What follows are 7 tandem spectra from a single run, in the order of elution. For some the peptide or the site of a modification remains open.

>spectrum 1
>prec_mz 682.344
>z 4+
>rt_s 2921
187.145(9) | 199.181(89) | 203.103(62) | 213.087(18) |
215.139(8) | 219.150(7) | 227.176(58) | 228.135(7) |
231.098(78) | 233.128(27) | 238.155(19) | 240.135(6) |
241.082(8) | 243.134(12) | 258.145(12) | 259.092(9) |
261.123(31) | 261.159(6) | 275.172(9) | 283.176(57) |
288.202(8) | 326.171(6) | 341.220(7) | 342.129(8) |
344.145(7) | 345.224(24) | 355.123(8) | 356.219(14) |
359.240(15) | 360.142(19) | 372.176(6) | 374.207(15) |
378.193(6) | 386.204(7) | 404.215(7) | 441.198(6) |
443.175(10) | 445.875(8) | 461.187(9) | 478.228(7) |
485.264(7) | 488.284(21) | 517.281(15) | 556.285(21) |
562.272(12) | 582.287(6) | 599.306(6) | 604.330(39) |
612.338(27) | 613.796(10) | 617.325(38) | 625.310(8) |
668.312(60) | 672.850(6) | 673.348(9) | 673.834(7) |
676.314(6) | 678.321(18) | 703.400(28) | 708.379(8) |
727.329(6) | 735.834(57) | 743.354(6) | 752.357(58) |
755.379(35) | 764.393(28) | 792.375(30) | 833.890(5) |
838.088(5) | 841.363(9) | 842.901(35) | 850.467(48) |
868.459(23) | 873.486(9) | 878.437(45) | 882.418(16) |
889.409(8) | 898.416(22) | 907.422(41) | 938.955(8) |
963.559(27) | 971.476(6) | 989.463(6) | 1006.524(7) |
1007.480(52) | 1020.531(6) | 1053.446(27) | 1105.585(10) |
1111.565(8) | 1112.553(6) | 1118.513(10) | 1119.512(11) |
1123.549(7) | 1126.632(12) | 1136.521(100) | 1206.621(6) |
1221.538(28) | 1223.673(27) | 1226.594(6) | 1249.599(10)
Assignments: {"275.172": "y2 +QK", "404.215": "y3 +E", "604.330": "y5 +SL", "703.400": "y6 +V", "850.467": "y7 +F", "963.559": "y8 +L", "1223.673": "y10 +PY", "612.338": "y10^2", "283.176": "b2 +[Carbamidomethyl]-PK", "562.272": "b10^2", "668.312": "b12^2 +PD", "445.875": "b12^3", "478.228": "b13^3 +P", "752.357": "b14^2 +A", "882.418": "b16^2 +PY", "938.955": "b17^2 +L", "258.145": "y2-NH3", "386.204": "y3-H2O", "743.354": "b14-H2O^2", "792.375": "b15-NH3^2", "374.207": "internal-PYL"}
Rank 1: [Carbamidomethyl]-PKPAKQEGDDPDPAPYLFVSLEQK [weak]; alternatively PK[Carbamidomethyl]PAKQEGDDPDPAPYLFVSLEQK [very weak]
The peaks do not settle the modification site.

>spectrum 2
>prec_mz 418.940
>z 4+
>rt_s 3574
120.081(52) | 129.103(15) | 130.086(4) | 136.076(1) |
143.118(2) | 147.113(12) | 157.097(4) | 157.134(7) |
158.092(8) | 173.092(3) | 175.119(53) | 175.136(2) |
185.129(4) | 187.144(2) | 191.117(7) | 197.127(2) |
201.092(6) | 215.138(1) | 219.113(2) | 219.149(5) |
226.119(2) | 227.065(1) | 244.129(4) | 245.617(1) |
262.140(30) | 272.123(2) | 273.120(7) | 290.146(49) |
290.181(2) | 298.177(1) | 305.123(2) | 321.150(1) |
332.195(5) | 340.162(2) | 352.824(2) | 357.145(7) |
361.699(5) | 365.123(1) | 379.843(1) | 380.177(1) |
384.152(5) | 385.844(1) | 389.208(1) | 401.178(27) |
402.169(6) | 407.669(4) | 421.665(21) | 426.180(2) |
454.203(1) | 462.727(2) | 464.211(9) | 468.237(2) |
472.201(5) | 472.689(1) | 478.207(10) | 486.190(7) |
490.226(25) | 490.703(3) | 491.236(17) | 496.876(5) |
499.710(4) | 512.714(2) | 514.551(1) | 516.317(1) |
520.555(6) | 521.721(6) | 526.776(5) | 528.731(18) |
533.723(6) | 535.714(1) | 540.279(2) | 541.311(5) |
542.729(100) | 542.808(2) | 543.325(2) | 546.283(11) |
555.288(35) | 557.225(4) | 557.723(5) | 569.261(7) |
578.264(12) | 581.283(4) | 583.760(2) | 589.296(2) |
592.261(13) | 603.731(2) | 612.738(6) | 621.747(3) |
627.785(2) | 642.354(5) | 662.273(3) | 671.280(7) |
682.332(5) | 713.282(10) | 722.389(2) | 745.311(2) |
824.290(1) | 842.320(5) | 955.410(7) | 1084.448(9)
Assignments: {"175.119": "y1 +R", "290.146": "y2 +D", "490.226": "y4 +AE", "245.617": "y4^2", "589.296": "y5 +V", "557.225": "y9^2", "621.747": "y10^2 +E", "671.280": "y11^2 +V", "185.129": "b2 +LA", "332.195": "b3 +F", "713.282": "b6 +VED[Cation:Ca]", "842.320": "b7 +E", "955.410": "b8 +L", "1084.448": "b9 +E", "158.092": "y1-NH3", "273.120": "y2-NH3", "401.178": "y3-H2O", "201.092": "y3-H2O^2", "612.738": "y10-H2O^2", "662.273": "y11-H2O^2", "157.134": "a2", "120.081": "imm F", "557.723": "y9^2 13C"}
Rank 1: LAFVEDELEVAEDR + a calcium ion in place of two protons (+37.947 Da) (site open) [strong]
Protein match: Tropomyosin (PSYICH_LOCUS13360, A0A9P0GJV2) | Taxon: Psylliodes chrysocephalus

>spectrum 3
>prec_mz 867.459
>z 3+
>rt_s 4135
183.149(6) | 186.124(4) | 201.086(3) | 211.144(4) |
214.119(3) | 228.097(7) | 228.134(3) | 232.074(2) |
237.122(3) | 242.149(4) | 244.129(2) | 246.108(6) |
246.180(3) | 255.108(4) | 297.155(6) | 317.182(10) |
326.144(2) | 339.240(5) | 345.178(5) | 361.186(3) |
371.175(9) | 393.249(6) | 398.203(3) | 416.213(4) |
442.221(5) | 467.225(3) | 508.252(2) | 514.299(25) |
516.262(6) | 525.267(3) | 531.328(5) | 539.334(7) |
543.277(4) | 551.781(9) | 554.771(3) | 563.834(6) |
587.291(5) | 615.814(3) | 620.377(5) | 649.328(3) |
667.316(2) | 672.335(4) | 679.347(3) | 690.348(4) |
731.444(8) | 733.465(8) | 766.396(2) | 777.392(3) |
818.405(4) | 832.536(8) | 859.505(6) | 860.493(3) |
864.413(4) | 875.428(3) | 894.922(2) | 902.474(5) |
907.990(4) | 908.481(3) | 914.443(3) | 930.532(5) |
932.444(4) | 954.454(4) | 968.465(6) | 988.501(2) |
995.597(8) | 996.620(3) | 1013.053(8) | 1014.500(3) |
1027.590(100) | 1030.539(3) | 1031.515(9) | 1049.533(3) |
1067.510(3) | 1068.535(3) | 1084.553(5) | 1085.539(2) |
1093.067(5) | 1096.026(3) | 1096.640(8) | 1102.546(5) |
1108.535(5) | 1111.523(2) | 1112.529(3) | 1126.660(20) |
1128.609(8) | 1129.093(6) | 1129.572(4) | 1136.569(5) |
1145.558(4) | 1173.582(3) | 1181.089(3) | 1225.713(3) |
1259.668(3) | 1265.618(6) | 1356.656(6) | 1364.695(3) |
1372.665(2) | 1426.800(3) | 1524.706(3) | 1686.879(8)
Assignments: {"531.328": "y5", "731.444": "y7 +SI", "859.505": "y8 +Q", "930.532": "y9 +A", "1027.590": "y10 +P", "514.299": "y10^2", "1126.660": "y11 +V", "563.834": "y11^2", "1225.713": "y12 +V", "1426.800": "y15 +GGS", "201.086": "b2 +EA", "442.221": "b4 +LQ", "543.277": "b5 +T", "690.348": "b6 +F", "818.405": "b7 +Q", "875.428": "b8 +G", "932.444": "b9 +G", "1031.515": "b10 +V", "1102.546": "b11 +A", "1173.582": "b12 +A", "525.267": "b5-H2O", "672.335": "b6-H2O", "914.443": "b9-H2O", "1014.500": "b10-NH3", "1084.553": "b11-H2O", "1085.539": "b11-NH3", "1356.656": "b15-H2O", "214.119": "internal-GGV", "228.134": "internal-GVA", "242.149": "internal-LQ", "244.129": "internal-GSV", "297.155": "internal-PAQ"}
Rank 1: EALQTFQGGVAAGGSVVPAQSITAALR via the M+1 peak [strong]
Modifications: none | Formula: C113H187N33O37 | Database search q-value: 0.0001 | Protein match: Ubiquitin carboxyl-terminal hydrolase (PSYICH_LOCUS5605, A0A9P0CRN2) | Taxon: Psylliodes chrysocephalus

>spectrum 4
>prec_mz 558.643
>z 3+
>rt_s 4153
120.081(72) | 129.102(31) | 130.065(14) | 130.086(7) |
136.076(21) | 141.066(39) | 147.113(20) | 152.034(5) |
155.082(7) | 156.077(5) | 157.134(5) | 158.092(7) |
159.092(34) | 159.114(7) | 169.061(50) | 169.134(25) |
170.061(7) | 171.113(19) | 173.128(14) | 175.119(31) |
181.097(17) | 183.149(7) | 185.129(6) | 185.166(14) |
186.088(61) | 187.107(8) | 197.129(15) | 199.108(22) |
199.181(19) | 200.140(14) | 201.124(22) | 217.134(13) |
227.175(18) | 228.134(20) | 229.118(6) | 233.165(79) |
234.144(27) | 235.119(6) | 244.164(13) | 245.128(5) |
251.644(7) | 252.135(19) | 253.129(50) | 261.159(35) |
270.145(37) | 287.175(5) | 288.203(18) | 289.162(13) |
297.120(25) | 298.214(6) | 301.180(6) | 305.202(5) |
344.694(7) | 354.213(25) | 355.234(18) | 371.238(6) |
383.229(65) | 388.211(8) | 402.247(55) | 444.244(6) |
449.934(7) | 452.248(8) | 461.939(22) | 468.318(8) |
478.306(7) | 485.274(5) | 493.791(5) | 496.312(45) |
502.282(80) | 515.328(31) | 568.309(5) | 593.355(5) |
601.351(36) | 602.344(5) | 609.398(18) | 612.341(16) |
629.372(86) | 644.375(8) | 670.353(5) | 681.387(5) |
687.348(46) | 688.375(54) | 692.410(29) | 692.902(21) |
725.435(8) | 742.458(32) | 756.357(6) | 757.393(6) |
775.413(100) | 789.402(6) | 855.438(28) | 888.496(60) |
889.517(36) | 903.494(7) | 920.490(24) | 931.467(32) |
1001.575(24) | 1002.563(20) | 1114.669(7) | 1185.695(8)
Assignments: {"175.119": "y1 +R", "289.162": "y2 +N", "402.247": "y3 +L", "515.328": "y4 +L", "629.372": "y5 +N", "742.458": "y6 +L", "889.517": "y7 +F", "493.791": "y8^2 +P", "444.244": "b4", "687.348": "b6 +WG", "931.467": "b8 +PF", "158.092": "y1-NH3", "612.341": "y5-NH3", "725.435": "y6-NH3", "485.274": "y8-NH3^2", "120.081": "imm F", "159.092": "imm W"}
Rank 1: KESVWGPFLNLLNR via the M+1 peak [very strong]
Modifications: none | Formula: C78H121N21O20 | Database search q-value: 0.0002 | Protein match: ATPase V1 complex subunit H C-terminal domain-containing protein (PSYICH_LOCUS10619, A0A9P0D3Q9) | Taxon: Psylliodes chrysocephalus

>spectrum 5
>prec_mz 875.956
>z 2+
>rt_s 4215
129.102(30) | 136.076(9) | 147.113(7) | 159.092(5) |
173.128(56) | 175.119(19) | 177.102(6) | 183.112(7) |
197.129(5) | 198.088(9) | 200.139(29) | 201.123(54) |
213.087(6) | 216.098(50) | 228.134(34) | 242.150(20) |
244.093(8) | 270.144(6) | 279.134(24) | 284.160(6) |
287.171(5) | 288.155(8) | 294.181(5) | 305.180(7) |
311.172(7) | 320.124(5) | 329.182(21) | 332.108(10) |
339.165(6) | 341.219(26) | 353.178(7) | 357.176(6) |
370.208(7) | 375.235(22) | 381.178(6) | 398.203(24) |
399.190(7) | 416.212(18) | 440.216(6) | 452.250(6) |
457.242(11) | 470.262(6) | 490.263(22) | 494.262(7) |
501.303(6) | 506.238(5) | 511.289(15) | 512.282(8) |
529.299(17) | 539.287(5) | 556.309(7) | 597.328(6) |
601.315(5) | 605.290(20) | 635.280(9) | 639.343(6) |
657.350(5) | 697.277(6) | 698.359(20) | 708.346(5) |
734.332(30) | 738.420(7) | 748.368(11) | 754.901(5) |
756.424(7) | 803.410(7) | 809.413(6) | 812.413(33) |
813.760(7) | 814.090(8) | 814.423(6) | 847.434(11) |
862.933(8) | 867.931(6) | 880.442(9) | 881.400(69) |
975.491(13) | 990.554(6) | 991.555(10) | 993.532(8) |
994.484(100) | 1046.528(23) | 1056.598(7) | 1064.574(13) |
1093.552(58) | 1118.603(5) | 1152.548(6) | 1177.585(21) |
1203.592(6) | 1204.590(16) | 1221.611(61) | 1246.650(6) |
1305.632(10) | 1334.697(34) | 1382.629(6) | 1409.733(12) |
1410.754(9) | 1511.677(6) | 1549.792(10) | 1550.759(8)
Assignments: {"175.119": "y1 +R", "375.235": "y3 +SI", "490.263": "y4 +D", "605.290": "y5 +D", "734.332": "y6 +E", "881.400": "y7 +F", "994.484": "y8 +L", "1093.552": "y9 +V", "1221.611": "y10 +Q", "1334.697": "y11 +L", "1549.792": "y13 +SQ", "201.123": "b2 +SI", "288.155": "b3 +S", "416.212": "b4 +Q", "529.299": "b5 +L", "756.424": "b7 +QV", "1203.592": "y10-H2O", "1204.590": "y10-NH3", "183.112": "b2-H2O", "270.144": "b3-H2O", "398.203": "b4-H2O", "399.190": "b4-NH3", "511.289": "b5-H2O", "639.343": "b6-H2O", "738.420": "b7-H2O", "173.128": "a2", "501.303": "a5", "198.088": "internal-SQ-H2O", "200.139": "internal-QV-CO", "216.098": "internal-SQ", "228.134": "internal-QV", "242.150": "internal-QL", "311.172": "internal-ISQ-H2O", "329.182": "internal-ISQ", "341.219": "internal-LQV", "370.208": "internal-QLQ", "457.242": "internal-SQLQ"}
Rank 1: SISQLQVLFEDDSIR via the M+1 peak [very strong]
Modifications: none | Formula: C76H124N20O27 | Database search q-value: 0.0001 | Protein match: Insulin-like growth factor-binding protein complex acid labile subunit (PSYICH_LOCUS2469, A0A9P0CKG2) | Taxon: Psylliodes chrysocephalus

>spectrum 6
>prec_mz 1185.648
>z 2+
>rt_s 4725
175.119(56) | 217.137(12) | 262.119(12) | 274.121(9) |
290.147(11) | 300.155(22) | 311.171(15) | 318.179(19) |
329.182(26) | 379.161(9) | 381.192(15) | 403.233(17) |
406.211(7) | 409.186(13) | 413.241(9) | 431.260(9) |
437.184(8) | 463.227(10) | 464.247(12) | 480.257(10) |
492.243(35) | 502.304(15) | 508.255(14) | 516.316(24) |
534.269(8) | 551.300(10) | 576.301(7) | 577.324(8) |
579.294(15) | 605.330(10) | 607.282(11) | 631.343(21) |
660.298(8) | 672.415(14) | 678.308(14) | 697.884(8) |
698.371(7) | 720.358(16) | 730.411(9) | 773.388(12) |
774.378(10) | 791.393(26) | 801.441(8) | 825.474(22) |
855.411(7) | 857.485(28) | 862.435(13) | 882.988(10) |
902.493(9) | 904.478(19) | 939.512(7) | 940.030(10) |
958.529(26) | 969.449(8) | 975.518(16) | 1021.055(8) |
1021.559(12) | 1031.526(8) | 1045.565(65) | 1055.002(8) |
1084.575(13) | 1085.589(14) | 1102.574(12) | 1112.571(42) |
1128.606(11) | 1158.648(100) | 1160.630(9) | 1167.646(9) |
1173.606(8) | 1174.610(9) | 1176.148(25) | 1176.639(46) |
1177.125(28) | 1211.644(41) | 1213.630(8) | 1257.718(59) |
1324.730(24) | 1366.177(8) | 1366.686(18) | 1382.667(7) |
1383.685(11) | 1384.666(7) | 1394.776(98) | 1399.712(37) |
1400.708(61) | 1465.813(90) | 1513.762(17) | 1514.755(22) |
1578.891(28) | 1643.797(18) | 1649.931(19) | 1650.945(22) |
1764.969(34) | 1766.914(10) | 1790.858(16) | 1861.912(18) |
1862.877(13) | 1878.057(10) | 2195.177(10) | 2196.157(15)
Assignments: {"175.119": "y1 +R", "290.147": "y2 +D", "403.233": "y3 +L", "516.316": "y4 +I", "672.415": "y6 +GV", "857.485": "y8 +GQ", "958.529": "y9 +T", "1045.565": "y10 +S", "1158.648": "y11 +L", "1257.718": "y12 +V", "1394.776": "y13 +H", "697.884": "y13^2", "1465.813": "y14 +A", "1578.891": "y15 +L", "1649.931": "y16 +A", "825.474": "y16^2", "1764.969": "y17 +D", "882.988": "y17^2", "1878.057": "y18 +I", "1021.055": "y19^2 +Y", "1128.606": "y21^2 +SQ", "329.182": "b3 +LSQ", "492.243": "b4 +Y", "605.330": "b5 +I", "720.358": "b6 +D", "791.393": "b7 +A", "904.478": "b8 +L", "975.518": "b9 +A", "1112.571": "b10 +H", "1211.644": "b11 +V", "1324.730": "b12 +L", "2195.177": "b21", "311.171": "b3-H2O", "773.388": "b7-H2O", "774.378": "b7-NH3", "1084.575": "a10", "1176.148": "p-H2O^2", "1176.639": "p-NH3^2", "300.155": "internal-IDA", "379.161": "internal-SQY", "413.241": "internal-IDAL", "1021.559": "y19^2 13C", "1650.945": "y16 13C"}
Rank 1: LSQYIDALAHVLSTGQGVILDR via the M+1 peak [very strong]
Modifications: none | Formula: C105H173N29O33 | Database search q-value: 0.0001 | Protein match: NADH dehydrogenase [ubiquinone] 1 alpha subcomplex subunit 10, mitochondrial (PSYICH_LOCUS6308, A0A9P0CRQ9) | Taxon: Psylliodes chrysocephalus

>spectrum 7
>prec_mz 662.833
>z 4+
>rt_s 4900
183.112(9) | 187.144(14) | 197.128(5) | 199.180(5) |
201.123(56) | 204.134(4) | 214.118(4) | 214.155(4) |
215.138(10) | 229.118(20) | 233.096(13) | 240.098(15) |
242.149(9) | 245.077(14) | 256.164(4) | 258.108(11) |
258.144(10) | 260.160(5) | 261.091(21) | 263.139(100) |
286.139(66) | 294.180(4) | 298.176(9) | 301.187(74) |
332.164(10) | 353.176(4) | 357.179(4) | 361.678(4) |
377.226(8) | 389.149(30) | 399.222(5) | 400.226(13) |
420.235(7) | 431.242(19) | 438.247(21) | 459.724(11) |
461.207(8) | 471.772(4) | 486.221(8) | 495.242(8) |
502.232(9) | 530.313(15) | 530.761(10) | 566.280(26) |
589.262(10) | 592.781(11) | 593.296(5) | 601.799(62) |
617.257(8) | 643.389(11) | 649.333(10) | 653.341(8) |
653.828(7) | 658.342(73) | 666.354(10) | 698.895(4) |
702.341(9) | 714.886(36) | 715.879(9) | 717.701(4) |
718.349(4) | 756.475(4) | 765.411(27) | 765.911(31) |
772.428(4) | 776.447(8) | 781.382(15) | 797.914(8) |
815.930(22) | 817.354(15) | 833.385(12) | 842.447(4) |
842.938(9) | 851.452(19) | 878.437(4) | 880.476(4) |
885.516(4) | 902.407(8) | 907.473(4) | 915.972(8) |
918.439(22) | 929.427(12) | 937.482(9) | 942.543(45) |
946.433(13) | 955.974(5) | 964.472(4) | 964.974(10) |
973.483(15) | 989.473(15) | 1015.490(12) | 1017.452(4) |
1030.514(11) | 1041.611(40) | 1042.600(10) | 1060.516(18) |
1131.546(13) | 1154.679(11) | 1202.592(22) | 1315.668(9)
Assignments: {"204.134": "y2 +GK", "301.187": "y3 +P", "438.247": "y4 +H", "666.354": "y6 +LD", "781.382": "y7 +D", "918.439": "y8 +H", "459.724": "y8^2", "989.473": "y9 +A", "495.242": "y9^2", "1060.516": "y10 +A", "530.761": "y10^2", "1131.546": "y11 +A", "566.280": "y11^2", "1202.592": "y12 +A", "601.799": "y12^2", "1315.668": "y13 +I", "658.342": "y13^2", "714.886": "y14^2 +L", "765.411": "y15^2 +T", "815.930": "y16^2 +T", "851.452": "y17^2 +A", "915.972": "y18^2 +E", "973.483": "y19^2 +D", "649.333": "y19^3", "201.123": "b2 +SI", "332.164": "b3 +M", "461.207": "b4 +E", "589.262": "b5 +Q", "702.341": "b6 +L", "1017.452": "b9 +DEA", "420.235": "y4-H2O", "842.447": "y17-H2O^2", "842.938": "y17-NH3^2", "964.472": "y19-H2O^2", "964.974": "y19-NH3^2", "183.112": "b2-H2O", "187.144": "internal-TL-CO", "197.128": "internal-TL-H2O", "214.118": "internal-AAA", "214.155": "internal-QL-CO", "215.138": "internal-TL", "229.118": "internal-LD", "233.096": "internal-ME-CO", "240.098": "internal-EQ-H2O", "242.149": "internal-QL", "245.077": "internal-DE", "256.164": "internal-IAA", "258.108": "internal-EQ", "261.091": "internal-ME", "357.179": "internal-QLD", "389.149": "internal-MEQ", "486.221": "internal-EQLD", "502.232": "internal-IMEQ", "765.911": "y15^2 13C"}
Rank 1: SIMEQLDEATTLIAAAAHDLDHPGK via the M+1 peak [very strong]
Modifications: none | Formula: C113H183N31O40S | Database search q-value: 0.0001 | Protein match: 3',5'-cyclic-AMP phosphodiesterase (PSYICH_LOCUS9707, A0A9P0CUV3) | Taxon: Psylliodes chrysocephalus

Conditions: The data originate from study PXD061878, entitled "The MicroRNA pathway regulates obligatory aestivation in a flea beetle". This sample is of Psylliodes chrysocephalus origin. The study asks whether the microRNA pathway regulates obligatory summer dormancy (aestivation) in the cabbage stem flea beetle. Female adults fed dsRNA against Dicer-1 and Drosha, or control dsRNA against GFP, were sampled before aestivation (5 days) and during aestivation (15 days), with controls also at 30 days. Whole-body proteomes were compared by label-free quantification. The proteins underwent trypsin digestion. Data were collected with HCD fragmentation on Q Exactive.